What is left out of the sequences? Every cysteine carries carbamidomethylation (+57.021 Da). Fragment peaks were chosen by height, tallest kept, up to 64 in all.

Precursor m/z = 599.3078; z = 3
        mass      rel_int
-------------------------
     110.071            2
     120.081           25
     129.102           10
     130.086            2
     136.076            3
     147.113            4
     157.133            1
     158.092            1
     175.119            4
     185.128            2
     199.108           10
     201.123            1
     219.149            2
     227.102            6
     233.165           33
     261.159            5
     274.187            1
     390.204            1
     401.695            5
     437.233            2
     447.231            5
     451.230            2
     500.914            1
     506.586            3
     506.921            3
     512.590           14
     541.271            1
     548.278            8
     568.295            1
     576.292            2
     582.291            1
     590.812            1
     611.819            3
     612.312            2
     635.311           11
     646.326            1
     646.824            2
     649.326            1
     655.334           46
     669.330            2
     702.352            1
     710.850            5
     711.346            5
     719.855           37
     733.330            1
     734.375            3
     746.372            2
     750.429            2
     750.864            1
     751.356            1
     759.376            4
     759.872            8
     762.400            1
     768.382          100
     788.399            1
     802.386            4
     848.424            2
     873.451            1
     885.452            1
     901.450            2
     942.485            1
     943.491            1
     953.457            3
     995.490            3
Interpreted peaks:
175.119: y1 +R
447.231: y4 +GNT
548.278: y5 +T
635.311: y6 +S
734.375: y7 +V
848.424: y8 +N
995.490: y9 +F
611.819: y11++ +AR
655.334: y12++ +S
719.855: y13++ +E
768.382: y14++ +P
512.590: y14+++
261.159: b2 +FI
158.092: y1-NH3
646.326: y12-H2O++
646.824: y12-NH3++
710.850: y13-H2O++
711.346: y13-NH3++
759.376: y14-H2O++
759.872: y14-NH3++
233.165: a2
199.108: internal PE-CO
227.102: internal PE
541.271: internal PESAR
120.081: imm. F
ID: FIPESARFNVSTGNTR
Probability correct: 0.99
Mods: none
Molecular formula: C78H122N24O25
Calculated mass: 1794.9013 Da
Cleavages seen: 11 of 15

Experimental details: Sample details: run type: standard. Fragmented by HCD. Origin: chemical peptide synthesis.